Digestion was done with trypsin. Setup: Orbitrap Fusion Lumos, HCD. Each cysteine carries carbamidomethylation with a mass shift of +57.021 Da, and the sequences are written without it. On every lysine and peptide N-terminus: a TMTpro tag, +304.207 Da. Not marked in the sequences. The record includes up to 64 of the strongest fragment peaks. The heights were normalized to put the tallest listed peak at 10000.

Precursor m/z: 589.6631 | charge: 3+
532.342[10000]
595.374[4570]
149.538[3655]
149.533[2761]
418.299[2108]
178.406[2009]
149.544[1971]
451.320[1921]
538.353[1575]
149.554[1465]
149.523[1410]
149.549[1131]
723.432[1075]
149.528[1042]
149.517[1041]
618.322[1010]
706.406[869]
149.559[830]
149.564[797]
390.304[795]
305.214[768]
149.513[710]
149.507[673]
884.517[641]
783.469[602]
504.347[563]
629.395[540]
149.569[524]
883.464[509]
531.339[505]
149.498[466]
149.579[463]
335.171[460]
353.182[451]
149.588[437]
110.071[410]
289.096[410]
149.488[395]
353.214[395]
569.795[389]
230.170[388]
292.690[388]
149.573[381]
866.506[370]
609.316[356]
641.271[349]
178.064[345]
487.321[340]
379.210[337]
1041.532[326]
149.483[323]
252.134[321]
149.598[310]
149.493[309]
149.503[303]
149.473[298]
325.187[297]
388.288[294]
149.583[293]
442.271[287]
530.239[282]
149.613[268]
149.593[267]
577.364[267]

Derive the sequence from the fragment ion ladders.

With m/z 589.6631 and charge 3+, the precursor has a neutral mass of 1765.967 Da.

y fragments, read from the C-terminus, starting with one water and one proton (19.018):
y1 451.320: +432.302 = K(+304.21)
y2 538.353: +87.033 = S
y3 595.374: +57.021 = G
y4 723.432: +128.058 = Q
y5 883.464: +160.032 = C(+57.02)
y7 1041.532: +158.068 = a gap consistent with A + S, or G + T
Last y -> MH+ (whole peptide): 725.44 = a gap, not read here

Series: b; read from: N-terminus; start: a proton (1.007):
b1 418.299: +417.292 = L/I with the terminal +304.21
b2 532.342: +114.043 = N
b3 629.395: +97.053 = P
b5 783.469: +154.074 = a gap consistent with G + P
b6 884.517: +101.048 = T

Between the cleavages of b 629.395 and y 1041.532, by the precursor mass: 97.06 = P
Between the cleavages of b 783.469 and y 1041.532, by the precursor mass: 57.02 = G

The matched sequence, INPPGTCQGSK, has a theoretical mass of 1765.964 Da. These steps cannot tell L from I.

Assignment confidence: 0.99
Peak labels: {"int. PPG": 252.134, "int. CQ": 289.096, "intact tag": 305.214, "int. PPGT": 353.182, "y4-H2O++": 353.214, "a1": 390.304, "b1": 418.299, "y1": 451.320, "a2": 504.347, "b2": 532.342, "y2": 538.353, "y8++": 569.795, "y3-H2O": 577.364, "y3": 595.374, "y9-H2O++": 609.316, "y9++": 618.322, "b3": 629.395, "int. PPGTCQ": 641.271, "y4-NH3": 706.406, "y4": 723.432, "b5": 783.469, "b6-H2O": 866.506, "y5": 883.464, "b6": 884.517, "y7": 1041.532}